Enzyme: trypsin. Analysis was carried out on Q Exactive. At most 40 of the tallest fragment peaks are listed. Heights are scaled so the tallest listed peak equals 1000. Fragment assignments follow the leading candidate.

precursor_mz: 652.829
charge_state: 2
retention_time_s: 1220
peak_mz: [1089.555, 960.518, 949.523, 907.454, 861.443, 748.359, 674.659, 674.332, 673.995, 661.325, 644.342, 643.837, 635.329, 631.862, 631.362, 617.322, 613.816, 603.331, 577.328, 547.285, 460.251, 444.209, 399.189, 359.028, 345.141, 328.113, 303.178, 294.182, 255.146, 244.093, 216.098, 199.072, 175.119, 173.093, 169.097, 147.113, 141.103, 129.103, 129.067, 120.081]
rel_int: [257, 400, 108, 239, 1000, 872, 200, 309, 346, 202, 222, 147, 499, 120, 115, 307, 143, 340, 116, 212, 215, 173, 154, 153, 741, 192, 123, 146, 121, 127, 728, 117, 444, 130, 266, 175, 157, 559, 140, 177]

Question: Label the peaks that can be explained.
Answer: {"y1 +R": 175.119, "y4 +PST": 460.251, "y5 +S": 547.285, "y6 +N": 661.325, "y7 +S": 748.359, "y8 +L": 861.443, "y9 +V": 960.518, "y10 +E": 1089.555, "b2 +TN": 216.098, "b3 +E": 345.141, "b4 +V": 444.209, "b2-17": 199.072, "b3-17": 328.113, "internal-NE": 244.093}

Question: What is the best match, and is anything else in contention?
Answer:
#1 TNEVLSNSPSTR (99%)

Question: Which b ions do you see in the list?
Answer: b2, b3 and b4.

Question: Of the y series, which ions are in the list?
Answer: y1, y4, y5, y6, y7, y8, y9 and y10.

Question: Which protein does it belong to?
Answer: DUF6879 domain-containing protein (FRAAL0369, Q0RTQ3), residues 234 to 245.

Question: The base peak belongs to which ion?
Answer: m/z 861.443: y8, the last 8 residues (LSNSPSTR), charge 1+.